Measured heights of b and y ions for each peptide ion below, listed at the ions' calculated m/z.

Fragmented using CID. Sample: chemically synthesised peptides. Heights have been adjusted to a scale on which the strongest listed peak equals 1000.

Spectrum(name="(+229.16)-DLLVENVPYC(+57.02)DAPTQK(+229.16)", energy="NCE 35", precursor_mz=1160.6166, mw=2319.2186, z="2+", ions=[(345.197, 30, "b1"), (376.276, 20, "y1"), (458.281, 80, "b2"), (504.334, 20, "y2"), (571.365, 120, "b3"), (605.382, 10, "y3"), (670.434, 140, "b4"), (702.435, 170, "y4"), (773.472, 370, "y5"), (799.476, 160, "b5"), (888.499, 40, "y6"), (913.519, 370, "b6"), (988.522, 10, "y15++"), (1012.588, 810, "b7"), (1048.529, 50, "y7"), (1211.593, 10, "y8"), (1272.704, 30, "b9"), (1308.646, 1000, "y9"), (1407.714, 90, "y10"), (1432.734, 10, "b10"), (1521.757, 130, "y11"), (1547.761, 200, "b11"), (1618.798, 90, "b12"), (1650.799, 70, "y12"), (1749.868, 40, "y13"), (1862.952, 20, "y14"), (1944.957, 20, "b15"), (1976.036, 20, "y15")])

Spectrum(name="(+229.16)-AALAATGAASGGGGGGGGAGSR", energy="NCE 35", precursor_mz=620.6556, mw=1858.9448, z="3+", ions=[(175.119, 65, "y1"), (195.608, 32, "y4++"), (262.151, 355, "y2"), (301.207, 226, "b1"), (309.651, 32, "y8++"), (319.172, 903, "y3"), (366.673, 32, "y10++"), (372.244, 161, "b2"), (390.210, 419, "y4"), (395.184, 65, "y11++"), (423.694, 161, "y12++"), (447.231, 806, "y5"), (467.210, 290, "y13++"), (485.328, 452, "b3"), (502.729, 97, "y14++"), (504.252, 871, "y6"), (538.247, 581, "y15++"), (556.366, 839, "b4"), (561.274, 1000, "y7"), (566.758, 452, "y16++"), (627.403, 419, "b5"), (652.801, 290, "y18++"), (675.317, 839, "y9"), (688.319, 355, "y19++"), (728.450, 484, "b6"), (732.338, 839, "y10"), (744.861, 806, "y20++"), (780.380, 226, "y21++"), (785.472, 290, "b7"), (789.360, 742, "y11"), (846.381, 645, "y12"), (856.509, 516, "b8"), (927.546, 484, "b9"), (933.413, 258, "y13"), (1004.450, 97, "y14"), (1014.578, 129, "b10"), (1071.600, 32, "b11")])

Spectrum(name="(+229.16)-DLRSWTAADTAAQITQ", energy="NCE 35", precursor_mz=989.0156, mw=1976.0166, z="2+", ions=[(345.197, 90, "b1"), (458.281, 10, "b2"), (565.811, 10, "b8++"), (614.382, 20, "b3"), (623.325, 260, "b9++"), (673.849, 90, "b10++"), (701.414, 30, "b4"), (709.367, 70, "b11++"), (732.389, 30, "y7"), (744.886, 140, "b12++"), (808.915, 1000, "b13++"), (816.921, 70, "y15++"), (847.416, 10, "y8"), (865.457, 490, "b14++"), (887.494, 40, "b5"), (915.981, 280, "b15++"), (1059.578, 40, "b7"), (1130.616, 50, "b8"), (1245.642, 260, "b9"), (1346.690, 20, "b10"), (1417.727, 50, "b11"), (1488.764, 70, "b12"), (1616.823, 50, "b13"), (1632.834, 100, "y15"), (1729.907, 30, "b14")])

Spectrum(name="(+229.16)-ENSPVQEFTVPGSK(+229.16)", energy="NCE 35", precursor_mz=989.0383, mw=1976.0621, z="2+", ions=[(359.213, 30, "b1"), (376.276, 50, "y1"), (463.308, 40, "y2"), (473.256, 50, "b2"), (520.329, 30, "y3"), (560.288, 80, "b3"), (617.382, 1000, "y4"), (657.341, 10, "b4"), (716.450, 100, "y5"), (756.409, 80, "b5"), (817.498, 80, "y6"), (884.468, 110, "b6"), (964.567, 110, "y7"), (1013.510, 130, "b7"), (1093.609, 50, "y8"), (1160.578, 110, "b8"), (1221.668, 40, "y9"), (1261.626, 170, "b9"), (1360.695, 330, "b10"), (1417.789, 70, "y11"), (1504.821, 20, "y12"), (1601.801, 10, "b13"), (1618.864, 20, "y13")])

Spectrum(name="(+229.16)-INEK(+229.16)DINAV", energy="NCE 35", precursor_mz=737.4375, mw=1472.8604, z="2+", ions=[(343.254, 70, "b1"), (416.250, 30, "y4"), (457.297, 40, "b2"), (472.302, 60, "b4++"), (529.816, 1000, "b5++"), (586.340, 350, "b3"), (643.379, 780, "b7++"), (678.898, 770, "b8++"), (888.535, 90, "y6"), (943.598, 20, "b4"), (1017.578, 30, "y7"), (1058.625, 30, "b5"), (1131.621, 140, "y8"), (1171.709, 30, "b6")])

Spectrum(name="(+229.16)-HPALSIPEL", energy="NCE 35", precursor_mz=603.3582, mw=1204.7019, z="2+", ions=[(324.705, 20, "b4++"), (358.197, 700, "y3"), (367.229, 30, "b1"), (368.221, 30, "b5++"), (424.763, 30, "b6++"), (464.282, 10, "b2"), (471.281, 30, "y4"), (473.290, 20, "b7++"), (535.319, 20, "b3"), (537.811, 100, "b8++"), (558.313, 10, "y5"), (648.403, 50, "b4"), (735.435, 40, "b5"), (839.487, 20, "y8"), (848.519, 1000, "b6")])

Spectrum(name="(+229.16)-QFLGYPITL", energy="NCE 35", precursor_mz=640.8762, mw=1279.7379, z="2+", ions=[(233.150, 90, "y2"), (443.286, 710, "y4"), (505.297, 20, "b2"), (606.350, 20, "y5"), (618.381, 70, "b3"), (663.371, 30, "y6"), (675.403, 30, "b4"), (776.455, 10, "y7"), (838.466, 1000, "b5"), (1048.603, 240, "b7")])

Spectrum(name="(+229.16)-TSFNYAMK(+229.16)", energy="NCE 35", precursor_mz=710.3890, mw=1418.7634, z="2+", ions=[(331.218, 330, "b1"), (376.276, 700, "y1"), (418.250, 310, "b2"), (501.768, 20, "y6++"), (507.316, 740, "y2"), (565.318, 390, "b3"), (578.353, 880, "y3"), (679.361, 860, "b4"), (741.417, 610, "y4"), (842.425, 660, "b5"), (855.460, 770, "y5"), (913.462, 800, "b6"), (1002.528, 530, "y6"), (1044.502, 590, "b7"), (1089.560, 1000, "y7")])

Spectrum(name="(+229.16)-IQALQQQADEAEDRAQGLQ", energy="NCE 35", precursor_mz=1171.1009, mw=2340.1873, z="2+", ions=[(343.254, 50, "b1"), (471.313, 220, "b2"), (542.350, 190, "b3"), (655.434, 270, "b4"), (672.379, 1000, "y6"), (783.493, 320, "b5"), (787.406, 210, "y7"), (911.551, 250, "b6"), (913.466, 20, "b14++"), (916.448, 120, "y8"), (987.485, 240, "y9"), (999.977, 30, "y18++"), (1013.014, 20, "b16++"), (1039.610, 200, "b7"), (1041.524, 30, "b17++"), (1110.647, 170, "b8"), (1116.528, 690, "y10"), (1225.674, 600, "b9"), (1231.555, 170, "y11"), (1302.592, 210, "y12"), (1354.716, 200, "b10"), (1425.754, 100, "b11"), (1430.651, 140, "y13"), (1554.796, 140, "b12"), (1558.709, 80, "y14"), (1669.823, 660, "b13"), (1686.768, 90, "y15"), (1799.852, 80, "y16"), (1870.889, 110, "y17"), (1998.948, 60, "y18")])

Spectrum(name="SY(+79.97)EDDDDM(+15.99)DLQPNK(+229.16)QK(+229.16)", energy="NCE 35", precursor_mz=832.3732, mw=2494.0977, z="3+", ions=[(331.069, 30, "b2"), (376.276, 40, "y1"), (431.300, 20, "y3++"), (460.112, 20, "b3"), (488.321, 30, "y4++"), (504.334, 20, "y2"), (536.848, 1000, "y5++"), (575.138, 10, "b4"), (600.877, 150, "y6++"), (657.419, 110, "y7++"), (690.165, 30, "b5"), (714.932, 60, "y8++"), (788.450, 110, "y9++"), (805.192, 200, "b6"), (845.964, 50, "y10++"), (903.477, 80, "y11++"), (920.219, 30, "b7"), (960.990, 40, "y12++"), (996.393, 20, "b14++"), (1018.504, 90, "y13++"), (1060.422, 30, "b15++"), (1067.255, 10, "b8"), (1072.688, 10, "y5"), (1083.025, 80, "y14++"), (1182.282, 20, "b9"), (1295.366, 30, "b10"), (1423.424, 100, "b11")])

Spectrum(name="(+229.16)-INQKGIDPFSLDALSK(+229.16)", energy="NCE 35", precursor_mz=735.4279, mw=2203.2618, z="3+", ions=[(343.254, 90, "b1"), (357.229, 20, "b4++"), (376.276, 560, "y1"), (442.282, 40, "b6++"), (457.297, 90, "b2"), (463.308, 1000, "y2"), (481.790, 30, "y7++"), (499.795, 80, "b7++"), (548.322, 80, "b8++"), (555.324, 20, "y8++"), (576.392, 490, "y3"), (585.356, 60, "b3"), (603.850, 260, "y9++"), (621.856, 190, "b9++"), (647.429, 350, "y4"), (661.364, 120, "y10++"), (665.372, 150, "b10++"), (713.451, 550, "b4"), (717.906, 100, "y11++"), (721.914, 230, "b11++"), (746.416, 50, "y12++"), (762.456, 390, "y5"), (770.472, 130, "b5"), (779.427, 450, "b12++"), (810.464, 80, "y13++"), (814.946, 940, "b13++"), (871.488, 880, "b14++"), (874.493, 90, "y14++"), (875.540, 150, "y6"), (883.556, 180, "b6"), (915.004, 560, "b15++"), (931.515, 70, "y15++"), (962.572, 130, "y7"), (998.583, 390, "b7"), (1095.636, 40, "b8"), (1109.640, 20, "y8"), (1206.693, 100, "y9"), (1242.704, 20, "b9"), (1321.720, 60, "y10")])

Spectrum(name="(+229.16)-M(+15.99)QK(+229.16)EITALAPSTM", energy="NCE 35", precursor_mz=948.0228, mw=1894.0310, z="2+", ions=[(435.191, 119, "y4"), (506.228, 45, "y5"), (603.352, 60, "b6++"), (638.870, 179, "b7++"), (690.349, 15, "y7"), (695.412, 343, "b8++"), (695.894, 194, "y11++"), (730.931, 1000, "b9++"), (779.457, 30, "b10++"), (791.397, 30, "y8"), (822.973, 60, "b11++"), (873.497, 45, "b12++"), (991.565, 15, "b4"), (1104.649, 45, "b5"), (1205.696, 30, "b6"), (1276.734, 45, "b7"), (1389.818, 119, "b8"), (1390.781, 60, "y11"), (1460.855, 224, "b9")])